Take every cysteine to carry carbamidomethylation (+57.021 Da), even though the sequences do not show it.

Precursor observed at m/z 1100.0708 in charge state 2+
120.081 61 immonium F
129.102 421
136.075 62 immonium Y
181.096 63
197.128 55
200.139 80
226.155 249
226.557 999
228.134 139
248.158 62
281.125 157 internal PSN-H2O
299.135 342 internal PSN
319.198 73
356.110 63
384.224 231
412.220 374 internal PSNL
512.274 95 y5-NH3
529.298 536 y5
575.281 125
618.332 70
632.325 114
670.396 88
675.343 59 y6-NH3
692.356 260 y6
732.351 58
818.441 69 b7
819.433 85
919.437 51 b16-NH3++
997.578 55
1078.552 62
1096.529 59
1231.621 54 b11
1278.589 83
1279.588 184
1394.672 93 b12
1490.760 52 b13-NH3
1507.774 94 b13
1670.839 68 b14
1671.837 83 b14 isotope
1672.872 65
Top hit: SIKENFVGLENYLYPSNLV
Confidence: low, 45%
Also possible: SIKENFVGLENYIYPSNLV (low, 45%)
Observed mass: 2198.127 Da

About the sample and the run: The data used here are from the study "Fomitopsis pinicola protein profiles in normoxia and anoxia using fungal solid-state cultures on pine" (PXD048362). The sample was taken from Fomitopsis pinicola. Digestion: trypsin. Mass spectrometer used: Orbitrap Exploris 480.